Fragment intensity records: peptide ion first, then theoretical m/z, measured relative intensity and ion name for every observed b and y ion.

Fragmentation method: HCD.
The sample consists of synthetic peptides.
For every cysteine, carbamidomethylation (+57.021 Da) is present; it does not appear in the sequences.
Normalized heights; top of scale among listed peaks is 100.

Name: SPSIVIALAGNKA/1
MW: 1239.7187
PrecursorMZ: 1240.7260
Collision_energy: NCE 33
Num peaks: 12
185.09 21 b2
218.15 19 y2
272.12 30 b3
385.21 56 b4
460.25 39 y5
484.28 100 b5
573.34 43 y6
597.36 65 b6
644.37 35 y7
668.40 81 b7
757.46 24 y8
781.48 21 b8

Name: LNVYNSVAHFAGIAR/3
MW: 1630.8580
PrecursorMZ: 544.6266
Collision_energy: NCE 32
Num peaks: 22
175.12 12 y1
228.13 98 b2
246.16 7 y2
327.20 11 b3
386.22 24 y7^2
416.26 18 y4
421.74 19 y8^2
471.27 12 y9^2
487.30 30 y5
514.79 30 y10^2
571.81 67 y11^2
634.37 55 y6
653.34 100 y12^2
693.86 3 b13^2
702.87 54 y13^2
759.89 27 y14^2
771.43 55 y7
842.46 73 y8
941.53 15 y9
1028.56 17 y10
1142.61 15 y11
1305.67 6 y12

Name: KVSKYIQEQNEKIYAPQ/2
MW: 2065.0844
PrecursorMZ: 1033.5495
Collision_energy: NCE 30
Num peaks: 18
147.08 8 y1
244.13 100 y2
315.17 13 y3
315.20 4 b3
443.30 8 b4
606.36 6 b5
719.45 9 b6
738.40 6 b12^2
794.94 15 b13^2
847.50 5 b7
876.47 11 b14^2
911.99 51 b15^2
960.51 7 b16^2
976.55 6 b8
1347.69 8 b11
1475.79 6 b12
1588.87 4 b13
1822.97 7 b15

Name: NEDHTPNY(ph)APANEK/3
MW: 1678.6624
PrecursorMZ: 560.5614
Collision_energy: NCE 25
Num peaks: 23
147.11 4 y1
244.09 5 b2
276.16 2 y2
279.65 29 y5^2
315.17 3 y6^2
390.20 4 y3
404.66 2 b7^2
461.24 6 y4
526.18 40 b8^2
542.23 10 y9^2
558.29 100 y5
561.70 5 b9^2
592.75 2 y10^2
597.23 4 b5
629.33 16 y6
661.28 4 y11^2
718.80 17 y12^2
783.32 4 y13^2
808.32 8 b7
872.35 6 y7
1051.35 3 b8
1083.45 4 y9
1122.39 3 b9

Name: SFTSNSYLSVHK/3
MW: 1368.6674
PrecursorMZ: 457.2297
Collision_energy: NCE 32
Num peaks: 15
147.11 21 y1
235.11 40 b2
284.17 98 y2
292.18 4 y5^2
383.24 16 y3
417.23 5 y7^2
470.27 98 y4
474.25 8 y8^2
517.77 16 y9^2
568.29 7 y10^2
583.36 100 y5
746.42 52 y6
833.45 55 y7
947.49 36 y8
1034.53 17 y9

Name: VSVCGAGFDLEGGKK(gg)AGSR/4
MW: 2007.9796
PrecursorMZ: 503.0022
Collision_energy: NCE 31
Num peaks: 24
175.12 9 y1
187.11 43 b2
316.68 2 y5^2
319.17 18 y3
380.72 11 y6^2
390.21 29 y4
409.24 18 y7^2
437.75 100 y8^2
446.21 3 b4
502.27 62 y9^2
558.81 36 y10^2
574.27 3 b6
616.32 46 y11^2
631.29 4 b7
632.35 55 y5
689.86 10 y12^2
718.37 23 y13^2
753.89 10 y14^2
782.40 13 y15^2
817.46 5 y7
862.41 10 y16^2
874.49 34 y8
893.38 13 b9
1003.53 7 y9

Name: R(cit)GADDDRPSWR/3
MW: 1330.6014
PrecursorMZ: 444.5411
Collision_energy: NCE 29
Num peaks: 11
175.12 4 y1
273.15 2 y4^2
351.20 23 y5^2
408.71 60 y6^2
448.23 1 y3
466.22 27 y7^2
523.74 53 y8^2
545.28 12 y4
559.25 41 y9^2
579.25 2 b10^2
587.77 100 y10^2

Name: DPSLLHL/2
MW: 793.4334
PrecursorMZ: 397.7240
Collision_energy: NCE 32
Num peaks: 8
132.10 8 y1
213.09 13 b2
269.16 100 y2
300.12 8 b3
340.21 33 y6^2
382.24 36 y3
495.33 12 y4
582.36 50 y5

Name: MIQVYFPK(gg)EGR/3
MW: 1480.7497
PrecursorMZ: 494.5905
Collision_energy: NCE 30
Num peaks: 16
232.14 10 y2
245.13 11 b2
350.69 91 y5^2
361.18 16 y3
373.19 28 b3
424.22 17 y6^2
472.26 17 b4
505.76 3 y7^2
603.32 19 y4
619.32 1 y9^2
635.32 5 b5
700.37 100 y5
782.39 2 b6
847.44 25 y6
1010.51 31 y7
1109.57 8 y8

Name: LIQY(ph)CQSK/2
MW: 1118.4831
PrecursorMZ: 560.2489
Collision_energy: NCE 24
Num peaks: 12
147.11 3 y1
227.18 32 b2
234.14 4 y2
355.23 8 b3
447.16 52 y6^2
503.71 31 y7^2
522.23 6 y4
598.26 2 b4
765.26 33 y5
886.35 2 b6
893.32 100 y6
1006.41 6 y7

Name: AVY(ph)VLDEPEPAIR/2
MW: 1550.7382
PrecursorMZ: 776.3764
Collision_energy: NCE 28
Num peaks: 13
171.11 9 b2
175.12 21 y1
414.14 87 b3
456.29 25 y4
513.21 72 b4
626.29 10 b5
682.39 100 y6
741.32 10 b6
811.43 44 y7
926.46 89 y8
1039.54 75 y9
1138.61 37 y10
1381.64 26 y11

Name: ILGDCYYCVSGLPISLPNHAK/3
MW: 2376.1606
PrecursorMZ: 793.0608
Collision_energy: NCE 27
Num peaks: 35
147.11 4 y1
218.15 2 y2
227.18 15 b2
284.20 1 b3
355.21 2 y3
383.71 1 y7^2
399.22 3 b4
440.26 1 y8^2
469.25 1 y4
488.78 72 y9^2
545.32 4 y10^2
559.25 2 b5
566.30 34 y5
617.35 3 y12^2
679.39 8 y6
722.32 4 b6
746.90 2 y14^2
766.42 38 y7
828.43 4 y15^2
879.50 9 y8
885.38 7 b7
909.96 3 y16^2
976.56 100 y9
989.98 3 y17^2
1045.41 7 b8
1076.00 27 y19^2
1089.64 2 y10
1132.55 4 y20^2
1144.48 4 b9
1146.66 5 y11
1233.69 9 y12
1288.53 17 b11
1332.76 2 y13
1401.62 7 b12
1492.79 1 y14

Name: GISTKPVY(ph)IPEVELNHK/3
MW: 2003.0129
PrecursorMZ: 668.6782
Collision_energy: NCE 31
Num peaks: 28
147.11 8 y1
171.11 20 b2
258.14 4 b3
284.17 11 y2
359.19 2 b4
370.21 6 y6^2
398.21 13 y3
463.72 19 b8^2
483.26 90 y8^2
487.29 7 b5
511.30 17 y4
520.26 2 b9^2
539.80 2 y9^2
633.31 1 b11^2
640.34 32 y5
661.31 1 y10^2
683.41 15 b7
739.41 58 y6
759.37 24 y12^2
823.42 7 y13^2
868.45 25 y7
917.46 13 y15^2
926.44 66 b8
965.51 100 y8
1039.52 55 b9
1078.59 2 y9
1265.62 4 b11
1517.74 4 y12

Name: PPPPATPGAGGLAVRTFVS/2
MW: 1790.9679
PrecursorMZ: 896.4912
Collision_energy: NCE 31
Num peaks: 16
195.11 17 b2
460.26 2 b5
561.30 2 b6
616.34 6 y13^2
750.91 7 y16^2
779.44 2 y7
799.44 100 y17^2
843.97 2 b18^2
847.96 56 y18^2
1006.57 3 y10
1134.63 2 y12
1231.68 26 y13
1332.73 3 y14
1403.76 2 y15
1500.82 11 y16
1597.87 16 y17